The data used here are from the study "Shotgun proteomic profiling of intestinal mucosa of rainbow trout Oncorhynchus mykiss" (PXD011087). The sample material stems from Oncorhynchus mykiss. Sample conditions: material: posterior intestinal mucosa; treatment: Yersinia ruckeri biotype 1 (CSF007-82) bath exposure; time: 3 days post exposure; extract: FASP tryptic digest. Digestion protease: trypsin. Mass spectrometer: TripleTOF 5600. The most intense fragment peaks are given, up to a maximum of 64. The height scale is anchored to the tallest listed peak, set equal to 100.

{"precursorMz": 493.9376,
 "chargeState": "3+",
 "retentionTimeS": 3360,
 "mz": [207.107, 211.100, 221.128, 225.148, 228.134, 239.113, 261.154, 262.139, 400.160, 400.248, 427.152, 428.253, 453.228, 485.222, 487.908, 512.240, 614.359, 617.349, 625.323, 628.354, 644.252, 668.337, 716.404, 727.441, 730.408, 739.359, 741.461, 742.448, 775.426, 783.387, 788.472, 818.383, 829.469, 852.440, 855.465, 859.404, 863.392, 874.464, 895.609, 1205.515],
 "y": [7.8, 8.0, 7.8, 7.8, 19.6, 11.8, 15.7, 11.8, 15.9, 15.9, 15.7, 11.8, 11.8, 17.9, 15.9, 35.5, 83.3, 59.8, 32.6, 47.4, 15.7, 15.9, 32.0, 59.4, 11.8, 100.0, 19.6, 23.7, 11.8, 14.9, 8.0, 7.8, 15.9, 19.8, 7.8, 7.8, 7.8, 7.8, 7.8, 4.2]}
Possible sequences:
1. KTGLPMINLYSDK 90%
Calculated monoisotopic mass: 1478.7803 Da
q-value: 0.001
Explained peaks:
- y2, 262.14
- b4, 400.25
- y4, 512.24
- y5, 625.32
- b6, 628.35
- y6, 739.36
- y7, 852.44
- b8, 855.47